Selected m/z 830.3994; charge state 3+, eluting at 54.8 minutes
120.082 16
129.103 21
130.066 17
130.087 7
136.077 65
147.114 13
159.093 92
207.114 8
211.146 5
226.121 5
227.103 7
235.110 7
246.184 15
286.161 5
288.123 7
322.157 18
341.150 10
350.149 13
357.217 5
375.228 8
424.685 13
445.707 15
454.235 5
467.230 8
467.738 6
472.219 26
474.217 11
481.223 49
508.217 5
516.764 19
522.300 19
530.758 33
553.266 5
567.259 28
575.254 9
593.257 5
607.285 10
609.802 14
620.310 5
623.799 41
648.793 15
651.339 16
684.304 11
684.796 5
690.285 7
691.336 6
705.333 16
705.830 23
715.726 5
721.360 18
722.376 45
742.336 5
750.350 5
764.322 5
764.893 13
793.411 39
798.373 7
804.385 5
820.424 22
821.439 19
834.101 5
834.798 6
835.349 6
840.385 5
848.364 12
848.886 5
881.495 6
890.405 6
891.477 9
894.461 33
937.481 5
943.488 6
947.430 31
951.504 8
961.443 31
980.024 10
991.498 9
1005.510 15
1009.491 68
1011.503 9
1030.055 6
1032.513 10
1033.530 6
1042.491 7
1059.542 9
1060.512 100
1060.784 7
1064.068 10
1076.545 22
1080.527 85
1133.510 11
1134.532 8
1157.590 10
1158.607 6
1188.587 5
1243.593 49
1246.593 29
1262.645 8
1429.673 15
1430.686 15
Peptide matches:
1. IPENPHDSAVWYADTAAEFEVK (99%)
PTMs: none | Chemical formula: C113H161N27O37 | Monoisotopic mass: 2488.1547 Da | Explained intensity: 66% | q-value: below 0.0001 | Taxon: Acididesulfobacillus acetoxydans | Order taken from the database: I1-P2, E3-N4, P5-S8
Peaks accounted for: y1 147.114; y2 246.184; y3 375.228; y4 522.300; y5 651.339; y6 722.376; y7 793.411; y8 894.461; y9 1009.491; y10 1080.527; y11 1243.593; y12 1429.673; b2 211.146; b4 454.235; b8 890.405; b8 2+ 445.707; b9 961.443; b9 2+ 481.223; b10 1060.512; b10 2+ 530.758; b11 1246.593; b11 2+ 623.799; b12 2+ 705.333; b15 2+ 848.886; y1-H2O 129.103; y1-NH3 130.087; y3-H2O 357.217; b9-H2O 2+ 472.219; a10 1032.513; YA-CO internal 207.114; PE internal 227.103; YA internal 235.110; ADT internal 288.123; PEN internal 341.150; PHD internal 350.149; PHDSA internal 508.217; PHDSAV internal 607.285; PENPHD internal 690.285; Imm-F 120.082; Imm-Y 136.077; Imm-W 159.093; b12 2+ iso1 705.830; y12 iso1 1430.686
Another precursor seems to contribute: EMVKGDLAEALKGADIFIGVSVANAVTQDMVK [z=4] - y5 620.310; y6 721.360; y7 820.424; y9 1005.510; y10 1076.545; b11 1157.590; y12 1262.645

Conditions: The specimen is from Acididesulfobacillus acetoxydans. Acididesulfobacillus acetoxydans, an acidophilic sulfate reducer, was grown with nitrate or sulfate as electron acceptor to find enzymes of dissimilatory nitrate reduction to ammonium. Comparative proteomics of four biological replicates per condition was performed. Recorded for this sample: strain: DSM 29876; material: cells; medium: anoxic basal medium with glycerol and yeast extract; time: mid-exponential phase; treatment: nitrate as electron acceptor (20 mM nitrate). The protease here was trypsin. Acquisition: HCD on Orbitrap Exploris 480.